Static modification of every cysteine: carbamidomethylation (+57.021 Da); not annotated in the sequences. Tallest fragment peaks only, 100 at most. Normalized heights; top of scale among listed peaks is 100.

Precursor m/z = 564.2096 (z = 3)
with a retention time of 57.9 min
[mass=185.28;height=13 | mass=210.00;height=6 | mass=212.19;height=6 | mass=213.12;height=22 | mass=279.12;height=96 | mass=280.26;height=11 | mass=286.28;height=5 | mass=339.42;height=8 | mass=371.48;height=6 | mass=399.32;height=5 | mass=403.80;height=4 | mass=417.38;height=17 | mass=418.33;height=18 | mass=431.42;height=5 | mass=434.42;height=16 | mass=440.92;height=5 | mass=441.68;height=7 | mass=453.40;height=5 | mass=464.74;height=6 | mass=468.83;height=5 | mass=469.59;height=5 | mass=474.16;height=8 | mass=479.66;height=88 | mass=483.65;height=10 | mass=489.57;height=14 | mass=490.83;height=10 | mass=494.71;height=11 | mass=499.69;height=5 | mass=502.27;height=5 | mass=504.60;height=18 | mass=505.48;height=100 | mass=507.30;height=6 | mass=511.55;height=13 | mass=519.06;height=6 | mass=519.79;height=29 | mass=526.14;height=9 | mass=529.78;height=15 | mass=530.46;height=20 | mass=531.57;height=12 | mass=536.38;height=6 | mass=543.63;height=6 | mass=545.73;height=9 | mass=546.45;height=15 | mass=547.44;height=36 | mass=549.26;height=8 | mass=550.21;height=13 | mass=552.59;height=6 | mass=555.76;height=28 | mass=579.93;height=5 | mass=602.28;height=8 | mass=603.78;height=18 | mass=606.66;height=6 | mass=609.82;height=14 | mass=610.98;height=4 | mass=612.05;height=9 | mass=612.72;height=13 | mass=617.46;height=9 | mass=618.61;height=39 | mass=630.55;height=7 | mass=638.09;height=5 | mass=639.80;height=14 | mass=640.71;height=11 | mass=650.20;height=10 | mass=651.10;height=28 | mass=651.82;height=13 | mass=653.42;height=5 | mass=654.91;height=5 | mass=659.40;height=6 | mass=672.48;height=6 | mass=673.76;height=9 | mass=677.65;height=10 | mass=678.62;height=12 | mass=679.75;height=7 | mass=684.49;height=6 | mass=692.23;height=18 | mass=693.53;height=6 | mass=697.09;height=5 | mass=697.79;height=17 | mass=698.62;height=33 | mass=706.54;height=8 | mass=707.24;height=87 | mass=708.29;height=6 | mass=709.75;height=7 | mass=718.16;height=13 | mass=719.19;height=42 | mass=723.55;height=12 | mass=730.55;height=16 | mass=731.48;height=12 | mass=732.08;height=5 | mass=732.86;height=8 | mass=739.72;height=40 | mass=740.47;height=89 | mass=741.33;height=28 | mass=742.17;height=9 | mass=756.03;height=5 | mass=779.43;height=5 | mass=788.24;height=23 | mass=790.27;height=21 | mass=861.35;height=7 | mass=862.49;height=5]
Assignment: DPGMGAM(+15.99)GGMGGGMGGGMF, 35%; else DPGM(+15.99)GAMGGMGGGMGGGMF, 20%
Observed mass: 1689.607 Da
What each peak is (first sequence): 213.12 b2, 790.27 b9, 697.79 b17(2+), 279.12 y2-H2O

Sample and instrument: organism=Homo sapiens. Sample details: extract: FLAG immunoprecipitate. Digestion enzyme: trypsin. Instrument | LTQ Orbitrap XL. Low-resolution MS/MS; allow 0.5 m/z on fragment masses.